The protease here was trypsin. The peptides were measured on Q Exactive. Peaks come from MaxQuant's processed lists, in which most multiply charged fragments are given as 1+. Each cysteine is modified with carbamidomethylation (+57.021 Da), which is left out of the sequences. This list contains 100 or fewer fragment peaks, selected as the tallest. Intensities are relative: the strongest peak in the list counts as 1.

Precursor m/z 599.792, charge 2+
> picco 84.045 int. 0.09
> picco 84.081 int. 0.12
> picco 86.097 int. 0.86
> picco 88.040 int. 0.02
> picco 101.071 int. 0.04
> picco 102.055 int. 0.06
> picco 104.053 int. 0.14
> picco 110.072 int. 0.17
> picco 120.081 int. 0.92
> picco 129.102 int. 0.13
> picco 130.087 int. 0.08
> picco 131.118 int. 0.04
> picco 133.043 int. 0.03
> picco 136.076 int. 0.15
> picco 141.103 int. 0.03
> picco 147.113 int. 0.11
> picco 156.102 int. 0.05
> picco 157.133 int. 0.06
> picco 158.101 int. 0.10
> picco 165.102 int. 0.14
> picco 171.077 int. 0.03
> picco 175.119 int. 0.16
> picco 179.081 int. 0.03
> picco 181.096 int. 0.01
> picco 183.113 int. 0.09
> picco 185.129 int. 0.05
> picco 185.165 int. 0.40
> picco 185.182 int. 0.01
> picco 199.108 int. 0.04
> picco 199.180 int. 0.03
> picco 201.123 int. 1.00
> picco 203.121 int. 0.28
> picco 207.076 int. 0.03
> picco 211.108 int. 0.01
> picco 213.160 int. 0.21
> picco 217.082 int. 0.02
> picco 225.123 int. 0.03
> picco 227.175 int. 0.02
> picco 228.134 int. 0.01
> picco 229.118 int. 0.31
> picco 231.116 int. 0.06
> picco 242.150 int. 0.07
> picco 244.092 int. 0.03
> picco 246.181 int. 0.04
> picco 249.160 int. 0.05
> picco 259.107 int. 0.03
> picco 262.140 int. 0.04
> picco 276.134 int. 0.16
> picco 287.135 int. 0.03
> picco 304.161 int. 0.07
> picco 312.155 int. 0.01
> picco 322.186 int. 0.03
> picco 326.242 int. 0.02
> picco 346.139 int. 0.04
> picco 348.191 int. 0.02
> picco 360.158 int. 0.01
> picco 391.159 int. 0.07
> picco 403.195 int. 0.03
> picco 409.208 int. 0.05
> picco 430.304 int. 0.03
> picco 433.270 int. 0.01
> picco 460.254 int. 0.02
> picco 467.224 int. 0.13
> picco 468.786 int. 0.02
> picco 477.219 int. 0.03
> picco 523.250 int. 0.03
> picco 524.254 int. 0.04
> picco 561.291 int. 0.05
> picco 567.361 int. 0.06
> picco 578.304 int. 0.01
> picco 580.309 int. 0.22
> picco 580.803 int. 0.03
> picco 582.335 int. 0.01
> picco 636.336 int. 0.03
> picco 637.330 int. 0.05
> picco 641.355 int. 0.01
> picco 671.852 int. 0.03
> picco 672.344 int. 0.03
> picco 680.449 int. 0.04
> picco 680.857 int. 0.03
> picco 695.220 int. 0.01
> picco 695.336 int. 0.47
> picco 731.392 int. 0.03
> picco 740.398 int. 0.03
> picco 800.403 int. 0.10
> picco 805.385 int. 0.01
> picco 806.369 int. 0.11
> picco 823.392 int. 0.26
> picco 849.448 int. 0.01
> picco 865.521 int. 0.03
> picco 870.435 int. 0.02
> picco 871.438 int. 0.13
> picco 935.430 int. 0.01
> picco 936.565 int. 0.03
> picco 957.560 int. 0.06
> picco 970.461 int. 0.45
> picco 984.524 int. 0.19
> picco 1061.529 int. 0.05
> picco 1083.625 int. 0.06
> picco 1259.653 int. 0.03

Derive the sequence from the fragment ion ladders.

The neutral mass is 1197.569 Da for the 2+ precursor at m/z 599.792.

Reading from the C-terminal end, the y series starts at water plus a proton (19.018):
y1 175.119: +156.101 = R
y2 304.161: +129.042 = E
y3 467.224: +163.063 = Y
y4 580.309: +113.085 = L/I
y5 695.336: +115.027 = D
y6 823.392: +128.056 = Q
y7 970.461: +147.069 = F
End of the y ladder to MH+: 228.12 = a gap that fits D + L/I, or E + V (order open)

From these steps alone: [gap 228.12]FQDLYER. L = Leu or Ile.

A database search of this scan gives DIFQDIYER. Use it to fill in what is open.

- DI: calculated 228.111, observed 228.12
Whole peptide: calculated 1197.567 Da, measured 1197.569.

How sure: 0.99
Annotation: E-H2O immonium at 84.045, L/I immonium at 86.097, a1 at 88.040, Q immonium at 101.071, E immonium at 102.055, F immonium at 120.081, Y immonium at 136.076, y1 at 175.119, a2 at 201.123, b2-H2O at 211.108, b2 at 229.118, internal-QD at 244.092, internal-FQ at 276.134, y2-NH3 at 287.135, y2 at 304.161, a3 at 348.191, internal-FQD at 391.159, y6-H2O++ at 403.195, y3 at 467.224, y7-NH3++ at 477.219, y4 at 580.309, y5 at 695.336, y6-H2O at 805.385, y6-NH3 at 806.369, y6 at 823.392, y7 at 970.461